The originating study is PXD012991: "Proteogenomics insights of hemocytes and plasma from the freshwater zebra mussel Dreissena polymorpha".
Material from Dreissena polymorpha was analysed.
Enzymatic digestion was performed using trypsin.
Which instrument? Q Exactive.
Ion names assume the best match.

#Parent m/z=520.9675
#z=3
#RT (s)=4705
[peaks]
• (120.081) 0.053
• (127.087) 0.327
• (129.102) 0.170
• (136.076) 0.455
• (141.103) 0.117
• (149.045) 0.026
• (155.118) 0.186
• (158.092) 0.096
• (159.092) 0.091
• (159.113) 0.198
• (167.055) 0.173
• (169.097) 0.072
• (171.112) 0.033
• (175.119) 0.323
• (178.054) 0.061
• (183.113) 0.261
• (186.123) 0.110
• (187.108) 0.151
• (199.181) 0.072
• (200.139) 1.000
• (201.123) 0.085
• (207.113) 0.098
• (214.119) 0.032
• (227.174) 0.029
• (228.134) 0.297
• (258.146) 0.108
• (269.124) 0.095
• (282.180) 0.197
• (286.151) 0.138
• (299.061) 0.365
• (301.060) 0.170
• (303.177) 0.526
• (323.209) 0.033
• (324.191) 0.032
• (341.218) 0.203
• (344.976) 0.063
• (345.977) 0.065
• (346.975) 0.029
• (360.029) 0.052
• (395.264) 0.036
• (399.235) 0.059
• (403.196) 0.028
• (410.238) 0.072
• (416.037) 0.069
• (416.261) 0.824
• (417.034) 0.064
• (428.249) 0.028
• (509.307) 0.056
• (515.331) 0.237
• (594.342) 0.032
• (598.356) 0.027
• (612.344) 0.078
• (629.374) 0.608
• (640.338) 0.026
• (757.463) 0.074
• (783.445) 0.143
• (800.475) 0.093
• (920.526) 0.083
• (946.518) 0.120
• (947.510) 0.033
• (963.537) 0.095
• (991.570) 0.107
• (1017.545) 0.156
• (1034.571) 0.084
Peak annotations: 175.119: y1, 303.177: y3, 416.261: y4, 515.331: y5, 629.374: y6, 800.475: y7, 963.537: y8, 1034.571: y9, 228.134: b2, 341.218: b3, 428.249: b4, 598.356: b6, 158.092: y1-17, 286.151: y3-17, 399.235: y4-17, 612.344: y6-17, 783.445: y7-17, 946.518: y8-17, 1017.545: y9-17, 323.209: b3-18, 324.191: b3-17, 410.238: b4-18, 509.307: b5-18, 200.139: a2, 159.113: internal SV-28, 169.097: internal SV-18, 171.112: internal VA, 183.113: internal LS-18, 186.123: internal NV-28, 187.108: internal SV, 199.181: internal LL-28, 201.123: internal LS, 214.119: internal NV, 227.174: internal LL, 258.146: internal SVA, 136.076: immonium Y
Putative peptide: NLLSVAYK[+43.0058]NVIGAR (highly likely)
Modifications: carbamylation on K8 | Monoisotopic mass: 1559.8784 Da | Bonds covered: 11 of 13 | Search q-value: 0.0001 | Neutral mass: 1559.881 Da | Stretches of unproven order: N1-L2, G12-A13